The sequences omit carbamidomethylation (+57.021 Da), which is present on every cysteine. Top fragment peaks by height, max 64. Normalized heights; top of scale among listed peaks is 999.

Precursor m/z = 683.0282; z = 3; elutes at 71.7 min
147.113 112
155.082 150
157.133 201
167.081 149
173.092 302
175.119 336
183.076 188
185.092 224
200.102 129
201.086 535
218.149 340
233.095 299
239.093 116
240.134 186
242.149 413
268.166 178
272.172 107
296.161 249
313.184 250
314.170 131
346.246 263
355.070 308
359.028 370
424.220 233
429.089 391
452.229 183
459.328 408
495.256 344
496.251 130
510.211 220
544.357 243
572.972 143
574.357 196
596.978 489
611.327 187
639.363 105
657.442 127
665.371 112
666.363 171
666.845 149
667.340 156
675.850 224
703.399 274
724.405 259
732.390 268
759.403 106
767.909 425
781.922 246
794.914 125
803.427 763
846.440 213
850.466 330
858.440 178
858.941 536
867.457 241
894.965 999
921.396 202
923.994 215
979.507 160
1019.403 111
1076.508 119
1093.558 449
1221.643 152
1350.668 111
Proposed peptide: EALQAAIEKNEFEDIKAK (prob. 0.99)
Mods: none | Intensity explained: 56% | Bonds covered: 16 of 17 | From protein: Chaperone protein DnaK (dnaK, A0ABN3ZBE7) | Position in protein: 540-557 | Taxon: Bacillus atrophaeus | Order not fixed by the main ion series: E1-A2
Labelled peaks:
147.113 112 y1
155.082 150 unassigned
157.133 201 unassigned
167.081 149 unassigned
173.092 302 a2
175.119 336 unassigned
183.076 188 b2-H2O
185.092 224 unassigned
200.102 129 int(QA)
201.086 535 b2
218.149 340 y2
233.095 299 unassigned
239.093 116 unassigned
240.134 186 unassigned
242.149 413 int(LQ)
268.166 178 unassigned
272.172 107 unassigned
296.161 249 b3-H2O
313.184 250 int(ALQ)
314.170 131 b3
346.246 263 y3
355.070 308 unassigned
359.028 370 unassigned
424.220 233 b4-H2O
429.089 391 unassigned
452.229 183 unassigned
459.328 408 y4
495.256 344 b5-H2O
496.251 130 unassigned
510.211 220 unassigned
544.357 243 unassigned
572.972 143 unassigned
574.357 196 y5
596.978 489 unassigned
611.327 187 y10++
639.363 105 unassigned
657.442 127 unassigned
665.371 112 unassigned
666.363 171 unassigned
666.845 149 y11-H2O++
667.340 156 y11-NH3++
675.850 224 y11++
703.399 274 y6
724.405 259 unassigned
732.390 268 y12++
759.403 106 y13-NH3++
767.909 425 y13++
781.922 246 unassigned
794.914 125 y14-NH3++
803.427 763 y14++
846.440 213 unassigned
850.466 330 y7
858.440 178 y15-H2O++
858.941 536 y15-NH3++
867.457 241 y15++
894.965 999 unassigned
921.396 202 unassigned
923.994 215 y16++
979.507 160 y8
1019.403 111 unassigned
1076.508 119 unassigned
1093.558 449 y9
1221.643 152 y10
1350.668 111 unassigned

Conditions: This one is from Bacillus atrophaeus ATCC 9372. The sample: strain: ATCC 9372; material: spores; extract: SDS-PAGE single band, trypsin digest. Digested with trypsin. Acquisition instrument: Q Exactive HF.